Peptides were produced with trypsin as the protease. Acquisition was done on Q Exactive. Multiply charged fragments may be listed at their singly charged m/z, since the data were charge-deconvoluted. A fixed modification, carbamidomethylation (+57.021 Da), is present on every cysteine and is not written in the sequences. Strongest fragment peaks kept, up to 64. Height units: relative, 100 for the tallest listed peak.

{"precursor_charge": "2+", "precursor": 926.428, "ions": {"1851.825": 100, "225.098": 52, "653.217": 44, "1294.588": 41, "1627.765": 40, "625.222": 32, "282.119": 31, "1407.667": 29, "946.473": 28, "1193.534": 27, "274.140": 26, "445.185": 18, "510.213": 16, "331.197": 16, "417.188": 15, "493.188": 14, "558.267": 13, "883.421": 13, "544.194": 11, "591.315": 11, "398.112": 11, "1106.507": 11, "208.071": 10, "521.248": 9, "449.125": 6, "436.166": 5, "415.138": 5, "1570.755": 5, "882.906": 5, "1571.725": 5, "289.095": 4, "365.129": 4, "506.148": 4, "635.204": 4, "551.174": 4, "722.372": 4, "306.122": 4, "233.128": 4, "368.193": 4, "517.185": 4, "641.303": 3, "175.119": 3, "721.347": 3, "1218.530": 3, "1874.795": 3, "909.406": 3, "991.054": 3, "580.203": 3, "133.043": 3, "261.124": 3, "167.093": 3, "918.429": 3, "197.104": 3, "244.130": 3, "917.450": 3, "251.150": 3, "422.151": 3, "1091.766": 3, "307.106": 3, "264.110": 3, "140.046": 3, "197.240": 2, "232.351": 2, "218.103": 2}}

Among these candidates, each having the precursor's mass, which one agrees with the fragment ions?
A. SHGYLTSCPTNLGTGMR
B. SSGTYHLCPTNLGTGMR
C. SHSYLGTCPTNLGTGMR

A, sequence SHGYLTSCPTNLGTGMR.

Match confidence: 99%
Annotation: 175.119 [y1], 521.248 [y5], 946.473 [y9], 1106.507 [y10], 1193.534 [y11], 1294.588 [y12], 1407.667 [y13], 1570.755 [y14], 1627.765 [y15], 882.906 [y16++], 225.098 [b2], 282.119 [b3], 445.185 [b4], 558.267 [b5], 1218.530 [b11], 264.110 [b3-H2O], 641.303 [b6-H2O], 197.104 [a2], 417.188 [a4], 133.043 [C(cam) immonium]